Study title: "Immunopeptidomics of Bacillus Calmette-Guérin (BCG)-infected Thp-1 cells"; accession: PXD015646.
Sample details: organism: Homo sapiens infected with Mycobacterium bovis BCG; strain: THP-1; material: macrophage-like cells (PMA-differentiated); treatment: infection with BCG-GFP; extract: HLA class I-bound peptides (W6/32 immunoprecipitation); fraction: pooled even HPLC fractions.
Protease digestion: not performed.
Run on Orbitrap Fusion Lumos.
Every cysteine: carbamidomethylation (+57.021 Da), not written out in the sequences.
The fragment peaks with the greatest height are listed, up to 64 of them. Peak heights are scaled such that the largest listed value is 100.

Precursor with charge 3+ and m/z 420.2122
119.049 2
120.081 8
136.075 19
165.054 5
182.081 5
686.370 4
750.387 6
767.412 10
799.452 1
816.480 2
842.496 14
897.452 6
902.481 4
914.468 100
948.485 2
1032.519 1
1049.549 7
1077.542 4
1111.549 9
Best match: FPRERLDYY (prob. 0.99)
Modifications: none
Chemical formula: C59H83N15O16
Theoretical neutral mass: 1257.6142 Da
Intensity explained: 34%
Cleavages seen: 4 of 8
Order not fixed by the main ion series: P2-R5, D7-Y8
Ions assigned:
120.081  immonium F
136.075  immonium Y
182.081  y1+
686.370  b5+
767.412  int PRERLD
799.452  b6+
897.452  b7-NH3+
1049.549  a8+
1077.542  b8+
1111.549  y8+